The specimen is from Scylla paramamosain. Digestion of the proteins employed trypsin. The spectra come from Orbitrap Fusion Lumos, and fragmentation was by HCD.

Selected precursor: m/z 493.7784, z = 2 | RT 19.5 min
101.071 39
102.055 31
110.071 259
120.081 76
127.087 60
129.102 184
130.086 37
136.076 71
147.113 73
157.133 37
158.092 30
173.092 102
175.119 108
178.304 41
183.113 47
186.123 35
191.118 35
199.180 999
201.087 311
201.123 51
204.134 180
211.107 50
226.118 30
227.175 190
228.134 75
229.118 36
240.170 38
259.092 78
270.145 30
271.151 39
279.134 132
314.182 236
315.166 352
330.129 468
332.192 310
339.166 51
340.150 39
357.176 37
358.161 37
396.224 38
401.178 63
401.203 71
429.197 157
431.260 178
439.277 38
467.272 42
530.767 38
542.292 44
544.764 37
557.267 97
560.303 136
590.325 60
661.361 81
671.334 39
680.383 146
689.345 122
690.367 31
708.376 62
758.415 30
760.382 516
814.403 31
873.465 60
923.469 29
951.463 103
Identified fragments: a2 (199.180) | y7 (760.382) | AEE internal (330.129) | y3-NH3 (315.166) | AE internal (201.087) | y3 (332.192) | y3-H2O (314.182) | b2 (227.175) | y1-H2O (129.102) | y2 (204.134) | y4 (431.260) | AEEV internal (429.197) | y5 (560.303) | y6 (689.345) | AE-CO internal (173.092) | EE internal (259.092) | VQ internal (228.134) | y1 (147.113) | y8 (873.465) | EVQ-H2O internal (339.166) | EV-CO internal (201.123) | EV-H2O internal (211.107) | y5-H2O (542.292) | EEV-H2O internal (340.150) | y6-H2O (671.334) | imm. Q (101.071) | y1-NH3 (130.086) | EVQ internal (357.176) | EEV internal (358.161) | EV internal (229.118) | y2-H2O (186.123) | imm. E (102.055)
Rank 1: LIAEEVQGK
ID confidence: 99%
Theoretical neutral mass: 985.5444 Da | Intensity explained: 72% | Bonds covered: 8 of 8 | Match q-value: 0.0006 | Taxon: Scylla paramamosain | Neutral mass: 985.542 Da